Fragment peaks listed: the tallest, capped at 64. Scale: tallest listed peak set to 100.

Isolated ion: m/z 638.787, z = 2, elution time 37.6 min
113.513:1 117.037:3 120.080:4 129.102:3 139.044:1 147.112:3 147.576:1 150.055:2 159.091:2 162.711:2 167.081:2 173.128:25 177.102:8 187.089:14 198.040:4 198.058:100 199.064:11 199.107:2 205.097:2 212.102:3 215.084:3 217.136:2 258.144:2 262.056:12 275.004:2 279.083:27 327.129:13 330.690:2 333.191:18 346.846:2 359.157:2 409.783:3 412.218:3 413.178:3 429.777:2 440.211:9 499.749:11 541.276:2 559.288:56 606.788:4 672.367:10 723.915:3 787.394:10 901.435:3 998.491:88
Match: MM(+15.99)PNDIPEWK (likely) or M(+15.99)MPNDIPEWK (unlikely)
These differ only in where the modification sits.
From protein: ATP-dependent RNA helicase DHX8 (DHX8, Q14562); Protein's organism: Homo sapiens; Measured neutral mass: 1275.559 Da
Fragment assignments (first sequence):
129.102 → y1-H2O
147.112 → y1
159.091 → imm(W)
212.102 → int(PN)
215.084 → b2-CH4SO
279.083 → b2
327.129 → int(PND)
333.191 → y2
413.178 → int(PEW)
440.211 → int(PNDI)
499.749 → y8++
541.276 → y4-H2O
559.288 → y4
606.788 → precursor-CH4SO++
672.367 → y5
787.394 → y6
901.435 → y7
998.491 → y8

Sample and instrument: Species: Homo sapiens. Acquired with HCD fragmentation.